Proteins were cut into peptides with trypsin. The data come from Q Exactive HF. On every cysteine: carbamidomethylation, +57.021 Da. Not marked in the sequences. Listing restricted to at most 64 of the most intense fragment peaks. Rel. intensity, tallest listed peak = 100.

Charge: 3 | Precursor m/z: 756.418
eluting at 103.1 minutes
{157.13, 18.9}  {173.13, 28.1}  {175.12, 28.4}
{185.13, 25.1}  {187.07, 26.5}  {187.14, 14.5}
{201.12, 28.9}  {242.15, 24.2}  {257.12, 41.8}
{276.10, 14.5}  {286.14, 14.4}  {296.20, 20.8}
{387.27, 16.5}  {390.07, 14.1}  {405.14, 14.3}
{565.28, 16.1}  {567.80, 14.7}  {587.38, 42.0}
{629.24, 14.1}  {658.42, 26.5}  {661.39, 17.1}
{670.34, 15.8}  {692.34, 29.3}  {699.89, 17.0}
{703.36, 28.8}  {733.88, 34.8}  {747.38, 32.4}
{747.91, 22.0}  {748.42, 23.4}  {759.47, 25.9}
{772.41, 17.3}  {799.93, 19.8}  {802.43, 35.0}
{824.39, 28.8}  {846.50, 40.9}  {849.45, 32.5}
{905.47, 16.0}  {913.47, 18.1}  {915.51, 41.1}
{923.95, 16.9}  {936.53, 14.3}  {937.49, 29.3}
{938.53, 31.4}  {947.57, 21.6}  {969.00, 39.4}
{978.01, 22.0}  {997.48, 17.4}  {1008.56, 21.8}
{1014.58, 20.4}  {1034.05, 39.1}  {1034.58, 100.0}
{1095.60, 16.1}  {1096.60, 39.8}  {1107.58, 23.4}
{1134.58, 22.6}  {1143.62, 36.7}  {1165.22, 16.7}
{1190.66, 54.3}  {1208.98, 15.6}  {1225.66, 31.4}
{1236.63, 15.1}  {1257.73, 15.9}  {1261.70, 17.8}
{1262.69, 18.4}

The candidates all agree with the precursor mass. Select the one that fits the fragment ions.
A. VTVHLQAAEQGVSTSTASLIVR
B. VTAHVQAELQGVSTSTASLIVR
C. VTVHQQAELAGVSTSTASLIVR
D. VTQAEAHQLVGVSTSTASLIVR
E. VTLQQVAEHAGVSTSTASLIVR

E, that is, VTLQQVAEHAGVSTSTASLIVR.

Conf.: near certain, 99%
Peak annotations: a2 173.13; y1 175.12; b2 201.12; b3-H2O 296.20; y3 387.27; b11 2+ 567.80; y5 587.38; y6 658.42; y14 2+ 699.89; y7 759.47; y16 2+ 799.93; y8 846.50; y17 2+ 849.45; y9 947.57; y19-NH3 2+ 969.00; y20 2+ 1034.05; y10 1034.58; b11 1134.58; y12 1190.66; y13 1261.70